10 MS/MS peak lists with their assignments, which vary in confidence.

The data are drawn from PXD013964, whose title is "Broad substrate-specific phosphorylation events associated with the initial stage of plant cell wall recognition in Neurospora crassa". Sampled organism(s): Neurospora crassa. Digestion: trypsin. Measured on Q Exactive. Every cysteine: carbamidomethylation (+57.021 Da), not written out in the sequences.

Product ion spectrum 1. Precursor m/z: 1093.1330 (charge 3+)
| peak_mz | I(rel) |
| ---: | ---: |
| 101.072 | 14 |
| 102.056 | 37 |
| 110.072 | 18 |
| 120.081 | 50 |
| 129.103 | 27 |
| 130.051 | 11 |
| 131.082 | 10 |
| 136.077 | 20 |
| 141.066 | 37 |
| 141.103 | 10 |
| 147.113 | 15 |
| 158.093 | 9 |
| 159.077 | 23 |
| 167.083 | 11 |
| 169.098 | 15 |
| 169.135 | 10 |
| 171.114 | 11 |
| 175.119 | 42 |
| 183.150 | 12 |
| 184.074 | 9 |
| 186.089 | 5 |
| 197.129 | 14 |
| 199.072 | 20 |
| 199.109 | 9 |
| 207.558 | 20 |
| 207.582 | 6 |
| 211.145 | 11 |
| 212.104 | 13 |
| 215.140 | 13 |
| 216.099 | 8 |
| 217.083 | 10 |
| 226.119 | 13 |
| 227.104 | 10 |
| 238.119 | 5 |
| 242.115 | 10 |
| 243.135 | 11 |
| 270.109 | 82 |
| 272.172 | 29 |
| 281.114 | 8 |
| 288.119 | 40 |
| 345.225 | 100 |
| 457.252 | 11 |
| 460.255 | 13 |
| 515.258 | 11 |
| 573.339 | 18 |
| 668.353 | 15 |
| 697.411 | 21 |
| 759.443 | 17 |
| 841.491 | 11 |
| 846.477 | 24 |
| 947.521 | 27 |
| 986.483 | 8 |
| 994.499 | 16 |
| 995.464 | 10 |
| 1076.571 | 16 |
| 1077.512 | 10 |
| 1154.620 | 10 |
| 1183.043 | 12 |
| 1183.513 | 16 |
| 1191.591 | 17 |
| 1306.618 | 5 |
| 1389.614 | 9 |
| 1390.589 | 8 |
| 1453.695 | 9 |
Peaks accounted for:
mz,ion
175.12,y1
345.23,y3
460.26,y4
573.34,y5
759.44,y7
846.48,y8
947.52,y9
1076.57,y10
1191.59,y11
1306.62,y12
1453.70,y13
1183.04,y21^2+
159.08,b2
288.12,b3
515.26,b6
158.09,y1-NH3
1389.61,y26-H3PO4^2+
141.07,b2-H2O
270.11,b3-H2O
131.08,a2
171.11,internal LG
199.07,internal SE-H2O
215.14,internal EL-CO
217.08,internal SE
243.14,internal EL
101.07,imm. Q
102.06,imm. E
120.08,imm. F
Best hit: ASELGGSET(+79.97)PDRAQNDDFDDETSSVIDGLR picked at isotope +1 (fair); else ASELGGS(+79.97)ETPDRAQNDDFDDETSSVIDGLR picked at isotope +1 (speculative)
The site of the modification is ambiguous.

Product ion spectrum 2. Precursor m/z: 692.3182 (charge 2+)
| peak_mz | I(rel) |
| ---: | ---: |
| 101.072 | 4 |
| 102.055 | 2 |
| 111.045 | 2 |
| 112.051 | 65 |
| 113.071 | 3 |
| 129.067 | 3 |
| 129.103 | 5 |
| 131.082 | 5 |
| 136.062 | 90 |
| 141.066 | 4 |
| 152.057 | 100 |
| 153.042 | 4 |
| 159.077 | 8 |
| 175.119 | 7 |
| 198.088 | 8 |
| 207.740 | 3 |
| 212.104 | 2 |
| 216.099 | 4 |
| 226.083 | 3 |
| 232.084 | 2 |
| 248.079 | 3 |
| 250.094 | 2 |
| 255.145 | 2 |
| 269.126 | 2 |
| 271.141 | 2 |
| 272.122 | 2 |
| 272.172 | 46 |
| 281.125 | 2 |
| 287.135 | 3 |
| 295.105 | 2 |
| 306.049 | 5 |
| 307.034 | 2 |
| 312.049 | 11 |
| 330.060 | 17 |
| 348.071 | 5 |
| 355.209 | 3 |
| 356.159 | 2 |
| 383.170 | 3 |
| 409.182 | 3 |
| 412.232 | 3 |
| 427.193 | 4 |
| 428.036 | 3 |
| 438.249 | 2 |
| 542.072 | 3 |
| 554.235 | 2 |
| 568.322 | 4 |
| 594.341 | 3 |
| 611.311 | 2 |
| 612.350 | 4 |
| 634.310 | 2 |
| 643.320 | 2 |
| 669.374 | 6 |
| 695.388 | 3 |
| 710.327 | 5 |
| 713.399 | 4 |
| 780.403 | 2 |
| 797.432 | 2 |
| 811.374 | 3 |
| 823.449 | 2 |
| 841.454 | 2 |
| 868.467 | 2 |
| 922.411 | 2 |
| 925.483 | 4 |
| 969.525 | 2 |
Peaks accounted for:
mz,ion
175.12,y1
272.17,y2
554.24,y4
710.33,y6
811.37,y7
159.08,b2
216.10,b3
255.15,y2-NH3
355.21,y3-H3PO4
612.35,y6-H3PO4
713.40,y7-H3PO4
841.45,y8-H3PO4
922.41,y8-NH3
969.53,y10-H3PO4
141.07,b2-H2O
198.09,b3-H2O
356.16,b5-H2O
427.19,b6-H2O
131.08,a2
269.13,internal QTG-H2O
287.14,internal QTG
101.07,imm. Q
Best hit: GTGTGAQTGVTT(+79.97)PR (good)
Cleavage: one end was not made by the enzyme
Order not shown by the fragments: G1-T2, T4-Q7, G9-V10, T11-T12

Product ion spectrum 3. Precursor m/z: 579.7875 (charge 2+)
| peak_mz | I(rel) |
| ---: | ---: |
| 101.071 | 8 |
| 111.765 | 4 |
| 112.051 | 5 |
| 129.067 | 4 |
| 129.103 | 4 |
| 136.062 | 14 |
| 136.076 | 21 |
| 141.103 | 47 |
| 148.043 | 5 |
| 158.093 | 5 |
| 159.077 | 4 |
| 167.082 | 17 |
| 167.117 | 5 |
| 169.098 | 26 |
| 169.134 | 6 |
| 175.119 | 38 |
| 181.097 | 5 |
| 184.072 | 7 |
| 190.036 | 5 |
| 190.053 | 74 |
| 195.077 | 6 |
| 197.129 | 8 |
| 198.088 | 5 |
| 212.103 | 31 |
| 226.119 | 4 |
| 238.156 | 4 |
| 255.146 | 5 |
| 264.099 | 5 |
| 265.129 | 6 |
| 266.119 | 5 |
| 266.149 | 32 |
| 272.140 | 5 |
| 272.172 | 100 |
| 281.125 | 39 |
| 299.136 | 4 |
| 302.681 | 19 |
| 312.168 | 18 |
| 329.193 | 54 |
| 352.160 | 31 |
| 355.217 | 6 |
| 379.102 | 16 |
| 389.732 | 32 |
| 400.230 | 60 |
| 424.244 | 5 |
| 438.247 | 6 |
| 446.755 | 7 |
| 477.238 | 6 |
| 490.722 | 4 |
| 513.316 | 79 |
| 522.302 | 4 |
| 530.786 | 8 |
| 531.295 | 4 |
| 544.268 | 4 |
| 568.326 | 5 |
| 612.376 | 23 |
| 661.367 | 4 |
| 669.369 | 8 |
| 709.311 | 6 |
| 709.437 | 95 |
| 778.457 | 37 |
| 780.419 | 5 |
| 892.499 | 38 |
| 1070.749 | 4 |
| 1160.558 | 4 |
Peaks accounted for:
mz,ion
175.12,y1
329.19,y3
400.23,y4
513.32,y5
612.38,y6
709.44,y7
355.22,y7^2+
544.27,y10^2+
169.10,b2
158.09,y1-NH3
312.17,y3-NH3
778.46,y8-H3PO4
389.73,y8-H3PO4^2+
892.50,y9-H3PO4
446.76,y9-H3PO4^2+
265.13,b3-H2O
352.16,b4-H3PO4
661.37,b7-H3PO4
141.10,a2
255.15,a3
169.13,internal PV-CO
197.13,internal PV
212.10,internal PN
226.12,internal APG
379.10,internal PNS(+79.97)
Best hit: APNS(+79.97)PVLAPGR (firm)
Cleavage: one end was not made by the enzyme
Order not shown by the fragments: N3-S4, P9-G10

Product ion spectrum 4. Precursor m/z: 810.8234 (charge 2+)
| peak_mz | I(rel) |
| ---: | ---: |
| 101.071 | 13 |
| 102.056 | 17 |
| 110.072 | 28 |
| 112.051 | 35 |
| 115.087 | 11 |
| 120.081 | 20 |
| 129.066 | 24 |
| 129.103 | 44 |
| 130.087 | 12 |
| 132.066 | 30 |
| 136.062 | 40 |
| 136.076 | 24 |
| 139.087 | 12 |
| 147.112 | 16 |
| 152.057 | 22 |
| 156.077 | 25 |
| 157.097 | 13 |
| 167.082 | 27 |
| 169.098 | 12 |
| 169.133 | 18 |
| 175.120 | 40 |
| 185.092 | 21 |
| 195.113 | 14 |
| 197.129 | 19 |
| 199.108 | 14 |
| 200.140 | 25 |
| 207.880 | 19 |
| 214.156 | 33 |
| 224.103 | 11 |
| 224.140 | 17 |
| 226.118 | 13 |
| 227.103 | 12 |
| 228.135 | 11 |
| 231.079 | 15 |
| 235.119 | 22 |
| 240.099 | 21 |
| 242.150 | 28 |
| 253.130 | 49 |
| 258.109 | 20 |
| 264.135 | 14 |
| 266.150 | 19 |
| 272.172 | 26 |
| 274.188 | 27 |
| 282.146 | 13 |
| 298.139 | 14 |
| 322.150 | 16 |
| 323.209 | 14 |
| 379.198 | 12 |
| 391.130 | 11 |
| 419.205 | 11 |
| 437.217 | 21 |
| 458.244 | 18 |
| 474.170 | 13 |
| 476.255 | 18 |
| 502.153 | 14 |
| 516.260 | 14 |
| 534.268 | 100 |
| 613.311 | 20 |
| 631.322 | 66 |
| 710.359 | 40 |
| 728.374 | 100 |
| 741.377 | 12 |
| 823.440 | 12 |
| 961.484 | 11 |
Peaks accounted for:
mz,ion
156.08,y1
253.13,y2
437.22,y4
534.27,y5
631.32,y6
728.37,y7
235.12,y2-H2O
322.15,y3-H2O
419.21,y4-H2O
516.26,y5-H2O
613.31,y6-H2O
710.36,y7-H2O
258.11,b3-H3PO4
264.14,internal PPS-H2O
282.15,internal PPS
379.20,internal PPPS
391.13,internal M(+15.99)GAD
476.26,internal PPPPS
110.07,imm. H
120.08,imm. F
Best hit: S(+79.97)STM(+15.99)GADFPPPPSPH (tentative); else SST(+79.97)M(+15.99)GADFPPPPSPH (speculative); else SS(+79.97)TM(+15.99)GADFPPPPSPH (speculative)
The site of the modification is ambiguous.

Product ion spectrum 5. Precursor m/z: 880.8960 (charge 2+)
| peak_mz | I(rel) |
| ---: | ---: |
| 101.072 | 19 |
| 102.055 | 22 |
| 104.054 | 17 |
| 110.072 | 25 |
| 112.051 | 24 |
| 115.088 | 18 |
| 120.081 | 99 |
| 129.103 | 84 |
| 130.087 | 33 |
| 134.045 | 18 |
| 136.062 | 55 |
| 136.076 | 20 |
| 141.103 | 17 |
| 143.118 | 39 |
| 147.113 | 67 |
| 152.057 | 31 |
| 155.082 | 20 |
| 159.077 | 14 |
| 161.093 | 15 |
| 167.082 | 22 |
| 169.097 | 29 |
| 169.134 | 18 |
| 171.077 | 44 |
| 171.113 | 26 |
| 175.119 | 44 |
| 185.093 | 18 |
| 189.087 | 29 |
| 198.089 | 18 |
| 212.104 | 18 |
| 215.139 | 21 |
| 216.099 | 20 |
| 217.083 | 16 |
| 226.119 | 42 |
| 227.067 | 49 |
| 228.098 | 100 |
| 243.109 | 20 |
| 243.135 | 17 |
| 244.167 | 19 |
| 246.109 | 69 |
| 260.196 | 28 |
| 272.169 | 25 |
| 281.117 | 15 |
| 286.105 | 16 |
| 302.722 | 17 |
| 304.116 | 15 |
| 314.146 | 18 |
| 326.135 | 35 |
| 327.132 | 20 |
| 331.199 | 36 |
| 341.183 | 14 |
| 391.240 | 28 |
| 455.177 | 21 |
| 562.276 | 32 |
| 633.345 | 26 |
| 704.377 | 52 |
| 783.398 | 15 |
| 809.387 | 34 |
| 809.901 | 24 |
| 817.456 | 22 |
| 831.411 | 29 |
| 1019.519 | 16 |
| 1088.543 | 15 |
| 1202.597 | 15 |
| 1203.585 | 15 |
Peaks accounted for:
mz,ion
147.11,y1
260.20,y2
391.24,y3
633.35,y5
704.38,y6
817.46,y7
1019.52,y9
189.09,b2
246.11,b3
129.10,y1-H2O
130.09,y1-NH3
1088.54,y10-H3PO4
171.08,b2-H2O
228.10,b3-H2O
341.18,b4-H2O
161.09,a2
831.41,prec-H3PO4^2+
314.15,internal ANQ
101.07,imm. Q
104.05,imm. M
Best hit: TSGLTNS(+79.97)SDIANQMIK picked at isotope +1 (fair); else TSGLTN(+0.98)S(+79.97)SDIANQMIK (speculative)
The extra dalton could be deamidation or an isotope peak.

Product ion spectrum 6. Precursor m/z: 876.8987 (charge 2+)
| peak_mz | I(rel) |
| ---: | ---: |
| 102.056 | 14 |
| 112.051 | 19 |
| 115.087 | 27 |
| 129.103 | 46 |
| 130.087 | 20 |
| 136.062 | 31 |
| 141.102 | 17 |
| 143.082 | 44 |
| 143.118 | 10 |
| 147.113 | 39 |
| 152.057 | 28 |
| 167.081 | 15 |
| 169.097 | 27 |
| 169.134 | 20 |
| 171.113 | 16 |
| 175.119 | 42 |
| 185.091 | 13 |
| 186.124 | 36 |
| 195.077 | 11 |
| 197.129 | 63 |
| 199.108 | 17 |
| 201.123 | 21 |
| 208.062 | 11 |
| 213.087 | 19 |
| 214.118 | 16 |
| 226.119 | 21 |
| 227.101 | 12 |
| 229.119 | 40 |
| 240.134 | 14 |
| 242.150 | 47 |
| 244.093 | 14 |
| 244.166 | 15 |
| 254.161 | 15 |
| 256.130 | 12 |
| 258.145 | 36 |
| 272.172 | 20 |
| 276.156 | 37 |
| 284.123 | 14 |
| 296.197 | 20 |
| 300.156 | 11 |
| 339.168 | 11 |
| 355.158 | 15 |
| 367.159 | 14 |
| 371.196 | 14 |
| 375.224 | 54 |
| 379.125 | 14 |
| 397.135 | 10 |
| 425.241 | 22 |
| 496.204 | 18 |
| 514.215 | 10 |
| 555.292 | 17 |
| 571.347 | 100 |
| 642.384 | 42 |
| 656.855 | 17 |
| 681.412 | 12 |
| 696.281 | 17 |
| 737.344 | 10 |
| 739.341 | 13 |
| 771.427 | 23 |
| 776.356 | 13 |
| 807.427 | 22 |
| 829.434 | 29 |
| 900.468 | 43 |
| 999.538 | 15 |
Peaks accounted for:
mz,ion
147.11,y1
276.16,y2
375.22,y3
571.35,y5
642.38,y6
771.43,y7
900.47,y8
999.54,y9
143.08,b2
242.15,b3
371.20,b4
129.10,y1-H2O
130.09,y1-NH3
258.15,y2-H2O
115.09,a2
296.20,internal PVV
300.16,internal AVE
425.24,internal PVVE
102.06,imm. E
Best hit: AAVET(+79.97)SDVEEAPVVEK (tentative); else AAVETS(+79.97)DVEEAPVVEK (tentative)
The site of the modification is ambiguous.

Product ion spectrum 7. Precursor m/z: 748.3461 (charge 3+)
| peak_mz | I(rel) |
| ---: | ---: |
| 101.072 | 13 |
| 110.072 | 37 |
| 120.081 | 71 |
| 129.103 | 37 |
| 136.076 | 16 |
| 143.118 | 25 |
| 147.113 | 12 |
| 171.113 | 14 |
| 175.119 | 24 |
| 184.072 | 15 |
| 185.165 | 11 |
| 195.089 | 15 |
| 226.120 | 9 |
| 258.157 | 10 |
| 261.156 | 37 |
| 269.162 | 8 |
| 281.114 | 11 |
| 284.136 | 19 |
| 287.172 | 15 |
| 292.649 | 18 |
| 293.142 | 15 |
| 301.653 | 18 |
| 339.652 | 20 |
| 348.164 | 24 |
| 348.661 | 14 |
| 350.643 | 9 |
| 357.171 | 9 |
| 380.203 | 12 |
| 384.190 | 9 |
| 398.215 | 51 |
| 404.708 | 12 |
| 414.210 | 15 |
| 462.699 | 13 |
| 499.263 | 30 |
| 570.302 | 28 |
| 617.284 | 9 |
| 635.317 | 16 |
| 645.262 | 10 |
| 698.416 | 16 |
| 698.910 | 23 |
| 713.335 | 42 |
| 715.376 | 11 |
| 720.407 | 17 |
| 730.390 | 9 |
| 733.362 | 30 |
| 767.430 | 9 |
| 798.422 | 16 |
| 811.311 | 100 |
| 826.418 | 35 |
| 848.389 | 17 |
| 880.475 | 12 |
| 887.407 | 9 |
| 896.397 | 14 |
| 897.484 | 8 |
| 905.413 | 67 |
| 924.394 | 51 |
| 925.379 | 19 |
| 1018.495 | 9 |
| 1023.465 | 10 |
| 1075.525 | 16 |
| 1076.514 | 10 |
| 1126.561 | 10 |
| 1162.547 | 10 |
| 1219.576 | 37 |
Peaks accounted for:
mz,ion
147.11,y1
261.16,y3
398.22,y4
499.26,y5
570.30,y6
733.36,y7
848.39,y8
905.41,y9
1018.50,y10
1075.53,y11
1162.55,y12
1219.58,y13
258.16,b2
811.31,b7
924.39,b8
462.70,b8^2+
1023.47,b9
129.10,y1-H2O
380.20,y4-H2O
887.41,y9-H2O
414.21,b4-H3PO4
293.14,b6-H3PO4^2+
713.34,b7-H3PO4
357.17,b7-H3PO4^2+
826.42,b8-H3PO4
1126.56,b12-H3PO4
896.40,a8
143.12,internal GI-CO
171.11,internal GI
195.09,internal HG
101.07,imm. Q
110.07,imm. H
136.08,imm. Y
Best hit: RTSS(+79.97)NGQLVGSGIGDYATHGGK picked at isotope +1 (tentative); else RTS(+79.97)SNGQLVGSGIGDYATHGGK picked at isotope +1 (tentative)
The site of the modification is ambiguous.

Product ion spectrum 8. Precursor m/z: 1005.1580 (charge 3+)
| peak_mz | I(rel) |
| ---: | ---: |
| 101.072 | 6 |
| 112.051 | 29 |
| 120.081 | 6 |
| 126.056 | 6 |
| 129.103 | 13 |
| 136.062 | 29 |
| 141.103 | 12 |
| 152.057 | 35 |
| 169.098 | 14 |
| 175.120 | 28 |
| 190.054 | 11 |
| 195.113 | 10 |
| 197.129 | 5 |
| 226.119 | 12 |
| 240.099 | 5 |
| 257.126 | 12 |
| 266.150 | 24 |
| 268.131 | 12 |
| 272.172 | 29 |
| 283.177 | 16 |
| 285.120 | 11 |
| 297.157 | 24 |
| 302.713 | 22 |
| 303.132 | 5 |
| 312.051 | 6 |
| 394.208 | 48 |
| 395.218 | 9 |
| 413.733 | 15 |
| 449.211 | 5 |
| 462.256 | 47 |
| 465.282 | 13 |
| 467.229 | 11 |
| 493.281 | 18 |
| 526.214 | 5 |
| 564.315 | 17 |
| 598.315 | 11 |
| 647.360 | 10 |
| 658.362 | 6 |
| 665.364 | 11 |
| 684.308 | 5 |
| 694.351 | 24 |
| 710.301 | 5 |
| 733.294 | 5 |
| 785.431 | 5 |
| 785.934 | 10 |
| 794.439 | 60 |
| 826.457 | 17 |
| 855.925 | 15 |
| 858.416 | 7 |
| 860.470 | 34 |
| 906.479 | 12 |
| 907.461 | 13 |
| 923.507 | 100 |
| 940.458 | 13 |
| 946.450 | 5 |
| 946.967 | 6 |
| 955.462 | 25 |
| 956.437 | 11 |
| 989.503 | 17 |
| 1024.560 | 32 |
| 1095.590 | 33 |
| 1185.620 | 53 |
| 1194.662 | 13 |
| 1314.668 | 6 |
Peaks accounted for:
mz,ion
175.12,y1
658.36,y5
826.46,y7
413.73,y7^2+
923.51,y8
462.26,y8^2+
1024.56,y9
1095.59,y10
1194.66,y11
794.44,y15^2+
303.13,b3
906.48,y8-NH3
785.43,y15-H2O^2+
785.93,y15-NH3^2+
285.12,b3-H2O
598.32,b6-H3PO4
266.15,internal PPA
297.16,internal PAQ
394.21,internal QPPA
493.28,internal PPAQV
564.32,internal PPAQVA
101.07,imm. Q
Best hit: NSTLS(+79.97)ITSNANNQPPAQVATPPAQQQVR picked at isotope +1 (tentative); else NSTLSIT(+79.97)SNANNQPPAQVATPPAQQQVR picked at isotope +1 (speculative); else NSTLSITS(+79.97)NANNQPPAQVATPPAQQQVR picked at isotope +1 (speculative)
The site of the modification is ambiguous.

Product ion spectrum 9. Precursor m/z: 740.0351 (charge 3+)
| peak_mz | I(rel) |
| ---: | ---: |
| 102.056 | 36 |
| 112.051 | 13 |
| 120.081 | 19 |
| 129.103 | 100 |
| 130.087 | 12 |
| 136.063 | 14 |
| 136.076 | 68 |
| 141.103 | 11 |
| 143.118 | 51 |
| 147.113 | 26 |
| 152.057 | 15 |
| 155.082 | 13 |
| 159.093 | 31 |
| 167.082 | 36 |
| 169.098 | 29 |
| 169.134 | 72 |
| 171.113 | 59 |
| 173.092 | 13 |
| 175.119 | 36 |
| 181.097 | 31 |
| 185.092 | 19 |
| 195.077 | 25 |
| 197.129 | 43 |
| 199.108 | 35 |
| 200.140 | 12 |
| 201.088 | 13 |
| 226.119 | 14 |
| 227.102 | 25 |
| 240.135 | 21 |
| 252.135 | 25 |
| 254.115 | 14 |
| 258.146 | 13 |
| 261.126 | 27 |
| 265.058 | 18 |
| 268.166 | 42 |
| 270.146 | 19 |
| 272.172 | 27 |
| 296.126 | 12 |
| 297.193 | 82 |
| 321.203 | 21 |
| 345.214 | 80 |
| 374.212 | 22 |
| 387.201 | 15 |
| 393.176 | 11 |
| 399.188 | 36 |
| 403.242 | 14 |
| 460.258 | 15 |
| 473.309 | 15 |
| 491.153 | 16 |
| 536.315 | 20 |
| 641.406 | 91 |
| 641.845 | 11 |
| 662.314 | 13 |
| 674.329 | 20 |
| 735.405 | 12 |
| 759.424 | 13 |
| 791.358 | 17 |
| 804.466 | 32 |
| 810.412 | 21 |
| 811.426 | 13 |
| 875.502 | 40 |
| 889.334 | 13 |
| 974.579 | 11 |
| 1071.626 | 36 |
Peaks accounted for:
mz,ion
147.11,y1
345.21,y3
473.31,y4
641.41,y6
321.20,y6^2+
804.47,y7
875.50,y8
974.58,y9
1071.63,y10
536.32,y10^2+
735.41,y14^2+
171.11,b2
258.15,b3
129.10,y1-H2O
130.09,y1-NH3
240.14,b3-H2O
143.12,a2
252.14,internal PTA-H2O
268.17,internal PVA
270.15,internal PTA
297.19,internal PAK
399.19,internal EPTA
460.26,internal YPAK
491.15,internal PS(+79.97)PE
102.06,imm. E
136.08,imm. Y
Best hit: AVSPS(+79.97)PEPTAEPVAYPAKPTK picked at isotope +1 (fair); else AVS(+79.97)PSPEPTAEPVAYPAKPTK picked at isotope +1 (speculative)
The site of the modification is ambiguous.

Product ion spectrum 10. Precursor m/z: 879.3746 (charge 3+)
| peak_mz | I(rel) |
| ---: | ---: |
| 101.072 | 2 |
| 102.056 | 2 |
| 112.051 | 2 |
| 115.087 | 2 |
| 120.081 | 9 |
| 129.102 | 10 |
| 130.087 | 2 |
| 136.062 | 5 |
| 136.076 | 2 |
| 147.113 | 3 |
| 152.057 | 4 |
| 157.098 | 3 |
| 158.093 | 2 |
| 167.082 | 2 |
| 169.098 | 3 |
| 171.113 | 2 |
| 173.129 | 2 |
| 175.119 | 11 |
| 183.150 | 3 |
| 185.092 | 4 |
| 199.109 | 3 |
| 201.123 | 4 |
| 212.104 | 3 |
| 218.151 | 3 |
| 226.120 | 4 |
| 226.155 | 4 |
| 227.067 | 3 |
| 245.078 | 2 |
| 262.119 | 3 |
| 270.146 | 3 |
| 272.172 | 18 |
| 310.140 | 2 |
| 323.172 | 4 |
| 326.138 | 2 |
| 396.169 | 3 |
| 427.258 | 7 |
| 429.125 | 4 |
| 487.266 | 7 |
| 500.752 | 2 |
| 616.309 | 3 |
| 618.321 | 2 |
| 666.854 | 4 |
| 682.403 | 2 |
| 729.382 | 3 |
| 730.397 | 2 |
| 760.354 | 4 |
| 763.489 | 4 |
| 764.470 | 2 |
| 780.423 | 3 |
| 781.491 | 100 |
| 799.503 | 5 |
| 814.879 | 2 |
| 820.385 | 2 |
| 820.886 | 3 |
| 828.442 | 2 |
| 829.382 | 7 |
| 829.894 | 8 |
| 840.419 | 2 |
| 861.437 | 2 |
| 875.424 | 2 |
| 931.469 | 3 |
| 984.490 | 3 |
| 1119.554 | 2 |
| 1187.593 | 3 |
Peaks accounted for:
mz,ion
147.11,y1
218.15,y2
931.47,y9
262.12,b3
129.10,y1-H2O
130.09,y1-NH3
201.12,y2-NH3
500.75,y10-H3PO4^2+
102.06,imm. E
120.08,imm. F
Best hit: FGGVGSAGGLNPET(+79.97)PDS(+79.97)PTEADVTAK picked at isotope +2 (speculative); else FGGVGS(+79.97)AGGLNPETPDS(+79.97)PTEADVTAK picked at isotope +2 (speculative)
The site of the modification is ambiguous.